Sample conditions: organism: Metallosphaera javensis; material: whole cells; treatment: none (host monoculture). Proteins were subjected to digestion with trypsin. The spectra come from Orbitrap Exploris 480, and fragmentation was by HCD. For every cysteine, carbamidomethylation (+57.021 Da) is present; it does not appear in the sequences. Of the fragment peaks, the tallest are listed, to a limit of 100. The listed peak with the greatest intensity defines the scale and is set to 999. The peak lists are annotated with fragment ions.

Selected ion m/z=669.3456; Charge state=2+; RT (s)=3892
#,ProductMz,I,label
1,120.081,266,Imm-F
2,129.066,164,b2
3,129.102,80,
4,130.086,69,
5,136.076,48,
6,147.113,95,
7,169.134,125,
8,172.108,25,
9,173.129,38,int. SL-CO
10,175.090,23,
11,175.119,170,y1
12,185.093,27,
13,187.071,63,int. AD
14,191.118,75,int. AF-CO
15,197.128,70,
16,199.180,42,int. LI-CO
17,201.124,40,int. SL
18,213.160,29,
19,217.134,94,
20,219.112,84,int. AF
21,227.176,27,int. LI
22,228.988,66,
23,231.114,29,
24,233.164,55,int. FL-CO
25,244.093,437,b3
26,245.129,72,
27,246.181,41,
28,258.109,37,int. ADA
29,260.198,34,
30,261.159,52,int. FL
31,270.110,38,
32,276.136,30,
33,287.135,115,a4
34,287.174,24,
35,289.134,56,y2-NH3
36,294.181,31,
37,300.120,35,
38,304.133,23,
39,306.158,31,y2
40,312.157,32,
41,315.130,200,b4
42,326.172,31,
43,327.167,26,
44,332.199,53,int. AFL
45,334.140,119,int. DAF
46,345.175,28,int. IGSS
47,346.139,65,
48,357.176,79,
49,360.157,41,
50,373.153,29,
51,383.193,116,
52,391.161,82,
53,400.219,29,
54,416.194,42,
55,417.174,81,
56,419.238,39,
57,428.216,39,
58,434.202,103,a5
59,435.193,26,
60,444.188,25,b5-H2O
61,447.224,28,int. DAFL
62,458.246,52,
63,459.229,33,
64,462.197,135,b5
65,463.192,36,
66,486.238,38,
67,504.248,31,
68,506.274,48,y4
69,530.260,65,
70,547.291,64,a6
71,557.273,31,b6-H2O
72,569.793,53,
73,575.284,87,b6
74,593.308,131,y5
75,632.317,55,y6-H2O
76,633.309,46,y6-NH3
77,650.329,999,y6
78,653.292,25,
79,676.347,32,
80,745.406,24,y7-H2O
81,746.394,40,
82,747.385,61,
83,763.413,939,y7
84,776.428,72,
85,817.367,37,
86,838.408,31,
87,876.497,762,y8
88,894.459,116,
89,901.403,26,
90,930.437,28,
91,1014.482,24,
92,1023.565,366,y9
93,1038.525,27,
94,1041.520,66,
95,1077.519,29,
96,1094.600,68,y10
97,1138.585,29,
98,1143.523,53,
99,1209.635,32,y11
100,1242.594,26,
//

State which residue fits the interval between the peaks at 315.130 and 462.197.
A difference of 147.067 is observed; it matches phenylalanine (F), residue mass 147.068.

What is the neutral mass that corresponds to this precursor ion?
Neutral mass: 1336.677 Da; formula: (m/z − 1.00728) × 2.

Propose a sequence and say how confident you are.
GADAFLIGSSLMR 99%

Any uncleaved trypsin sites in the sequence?
None were missed.